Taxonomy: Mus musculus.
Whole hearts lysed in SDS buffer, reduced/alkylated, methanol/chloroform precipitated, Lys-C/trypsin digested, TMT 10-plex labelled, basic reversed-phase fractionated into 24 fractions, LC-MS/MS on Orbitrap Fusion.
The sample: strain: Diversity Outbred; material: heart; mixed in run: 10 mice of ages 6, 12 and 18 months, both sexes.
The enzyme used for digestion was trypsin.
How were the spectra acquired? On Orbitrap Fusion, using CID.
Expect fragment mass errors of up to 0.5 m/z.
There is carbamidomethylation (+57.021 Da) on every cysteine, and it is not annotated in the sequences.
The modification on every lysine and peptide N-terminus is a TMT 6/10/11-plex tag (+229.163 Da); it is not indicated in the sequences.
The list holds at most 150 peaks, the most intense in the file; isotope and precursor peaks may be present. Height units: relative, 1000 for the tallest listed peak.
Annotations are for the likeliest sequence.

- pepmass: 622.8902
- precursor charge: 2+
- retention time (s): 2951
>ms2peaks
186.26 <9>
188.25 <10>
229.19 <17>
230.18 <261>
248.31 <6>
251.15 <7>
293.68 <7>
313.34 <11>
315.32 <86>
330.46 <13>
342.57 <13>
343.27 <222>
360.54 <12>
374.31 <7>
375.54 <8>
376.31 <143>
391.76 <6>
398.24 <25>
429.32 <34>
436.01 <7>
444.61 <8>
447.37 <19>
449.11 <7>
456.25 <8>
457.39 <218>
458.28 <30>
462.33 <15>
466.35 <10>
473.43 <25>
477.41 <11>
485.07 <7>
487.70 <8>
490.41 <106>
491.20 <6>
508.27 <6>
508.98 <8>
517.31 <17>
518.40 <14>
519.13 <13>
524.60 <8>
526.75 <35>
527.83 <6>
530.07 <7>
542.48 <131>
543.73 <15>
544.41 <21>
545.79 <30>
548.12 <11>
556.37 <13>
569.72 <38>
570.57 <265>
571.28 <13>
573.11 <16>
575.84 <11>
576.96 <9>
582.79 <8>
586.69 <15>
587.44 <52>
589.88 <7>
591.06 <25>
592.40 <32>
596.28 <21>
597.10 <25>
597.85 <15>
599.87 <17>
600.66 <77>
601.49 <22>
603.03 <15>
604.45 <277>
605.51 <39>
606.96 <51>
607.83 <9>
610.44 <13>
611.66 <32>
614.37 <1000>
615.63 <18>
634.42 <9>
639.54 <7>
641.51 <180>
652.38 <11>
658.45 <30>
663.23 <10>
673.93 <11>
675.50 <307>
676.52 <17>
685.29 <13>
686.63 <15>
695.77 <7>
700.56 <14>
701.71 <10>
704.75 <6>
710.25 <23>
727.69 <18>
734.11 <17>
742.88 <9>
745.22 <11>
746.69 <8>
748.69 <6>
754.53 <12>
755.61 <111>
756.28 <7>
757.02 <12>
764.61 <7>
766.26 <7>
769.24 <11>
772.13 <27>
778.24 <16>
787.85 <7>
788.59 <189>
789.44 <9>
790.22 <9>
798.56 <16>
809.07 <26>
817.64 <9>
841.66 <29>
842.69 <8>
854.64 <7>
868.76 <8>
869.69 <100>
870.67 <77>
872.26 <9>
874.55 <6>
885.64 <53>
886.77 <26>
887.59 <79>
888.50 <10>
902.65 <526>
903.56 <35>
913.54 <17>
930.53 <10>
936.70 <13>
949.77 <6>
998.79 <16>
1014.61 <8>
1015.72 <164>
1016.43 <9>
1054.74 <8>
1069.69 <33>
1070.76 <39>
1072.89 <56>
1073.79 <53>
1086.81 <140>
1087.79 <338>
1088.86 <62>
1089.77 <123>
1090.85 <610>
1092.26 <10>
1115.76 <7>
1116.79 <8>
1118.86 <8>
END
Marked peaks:
376.31	y1
490.41	y2
604.45	y3
675.50	y4
788.59	y5
902.65	y6
343.27	b1
457.39	b2
570.57	b3
641.51	b4
755.61	b5
869.69	b6
473.43	y2-NH3
587.44	y3-NH3
658.45	y4-NH3
885.64	y6-NH3
315.32	a1
429.32	a2
542.48	a3
841.66	a6
614.37	precursor-H2O++
458.28	b2 iso1
605.51	y3 iso1
676.52	y4 iso1
789.44	y5 iso1
886.77	y6-NH3 iso1
903.56	y6 iso1
Candidates:
- LNLANNK (confidence 99%)
Mods: only the fixed ones | Theoretical neutral mass: 1243.7654 Da | Precursor mass error: +0.3 ppm | Matched intensity: 55% | Source protein: Platelet glycoprotein Ib alpha chain (Gp1ba, O35930)